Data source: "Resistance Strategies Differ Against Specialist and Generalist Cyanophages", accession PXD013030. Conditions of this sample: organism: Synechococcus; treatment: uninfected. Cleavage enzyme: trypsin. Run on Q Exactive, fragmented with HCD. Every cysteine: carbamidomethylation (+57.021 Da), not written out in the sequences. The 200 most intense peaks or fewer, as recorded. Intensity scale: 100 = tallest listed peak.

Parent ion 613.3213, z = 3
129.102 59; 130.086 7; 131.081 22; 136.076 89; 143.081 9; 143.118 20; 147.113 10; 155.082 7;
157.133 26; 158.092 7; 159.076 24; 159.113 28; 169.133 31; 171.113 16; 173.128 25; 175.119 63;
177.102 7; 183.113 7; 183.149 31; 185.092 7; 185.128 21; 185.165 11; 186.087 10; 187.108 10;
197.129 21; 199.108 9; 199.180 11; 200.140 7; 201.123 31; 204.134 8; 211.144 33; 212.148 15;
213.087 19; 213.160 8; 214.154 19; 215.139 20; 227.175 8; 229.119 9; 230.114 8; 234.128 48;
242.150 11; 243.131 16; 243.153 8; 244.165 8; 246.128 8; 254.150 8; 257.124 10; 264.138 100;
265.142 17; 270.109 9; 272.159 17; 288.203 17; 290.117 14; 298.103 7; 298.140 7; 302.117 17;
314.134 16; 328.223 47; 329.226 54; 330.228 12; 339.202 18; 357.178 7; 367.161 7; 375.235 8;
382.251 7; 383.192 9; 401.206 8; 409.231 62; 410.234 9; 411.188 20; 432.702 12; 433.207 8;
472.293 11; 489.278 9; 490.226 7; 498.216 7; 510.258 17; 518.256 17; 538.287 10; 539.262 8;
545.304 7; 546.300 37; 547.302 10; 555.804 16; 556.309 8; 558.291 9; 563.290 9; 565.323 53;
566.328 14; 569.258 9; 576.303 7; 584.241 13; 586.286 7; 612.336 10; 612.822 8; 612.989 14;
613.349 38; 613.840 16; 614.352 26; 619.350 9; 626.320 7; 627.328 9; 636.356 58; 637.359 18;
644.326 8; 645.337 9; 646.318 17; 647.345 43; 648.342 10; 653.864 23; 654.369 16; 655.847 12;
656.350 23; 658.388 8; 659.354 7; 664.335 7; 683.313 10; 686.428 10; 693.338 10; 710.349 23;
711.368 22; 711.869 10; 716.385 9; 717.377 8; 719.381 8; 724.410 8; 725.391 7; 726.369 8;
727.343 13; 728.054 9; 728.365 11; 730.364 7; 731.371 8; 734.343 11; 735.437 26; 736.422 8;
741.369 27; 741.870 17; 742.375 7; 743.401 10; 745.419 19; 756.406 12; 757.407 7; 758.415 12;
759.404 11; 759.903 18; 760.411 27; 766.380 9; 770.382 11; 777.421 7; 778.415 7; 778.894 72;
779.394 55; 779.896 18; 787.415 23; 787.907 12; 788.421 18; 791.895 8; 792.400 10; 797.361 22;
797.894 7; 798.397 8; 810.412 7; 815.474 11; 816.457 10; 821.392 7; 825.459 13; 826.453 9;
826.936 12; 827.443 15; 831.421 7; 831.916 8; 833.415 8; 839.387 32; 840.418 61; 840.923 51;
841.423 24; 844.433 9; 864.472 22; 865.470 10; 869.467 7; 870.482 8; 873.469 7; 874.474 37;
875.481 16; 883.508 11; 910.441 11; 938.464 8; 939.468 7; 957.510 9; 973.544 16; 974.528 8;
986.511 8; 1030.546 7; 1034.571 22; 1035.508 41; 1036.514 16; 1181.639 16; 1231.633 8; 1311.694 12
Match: SALENAAFGLEVAGVPHR (confidence 99%)
Calculated mass: 1836.9482 Da; Precursor mass error: -3.4 ppm; Matched intensity: 16%; Bond coverage: 13 of 17; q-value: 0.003
Marked peaks: 175.12: y1, 409.23: y3, 565.32: y5, 636.36: y6, 735.44: y7, 864.47: y8, 489.28: y9(2+), 1034.57: y10, 1181.64: y11, 719.38: y14(2+), 159.08: b2, 272.16: b3, 401.21: b4, 586.29: b6, 158.09: y1-17, 254.15: b3-18, 383.19: b4-18, 498.22: b5-17, 569.26: b6-17, 131.08: a2, 244.17: a3, 558.29: a6, 410.23: y3 13C, 566.33: y5 13C, 637.36: y6 13C, 865.47: y8 13C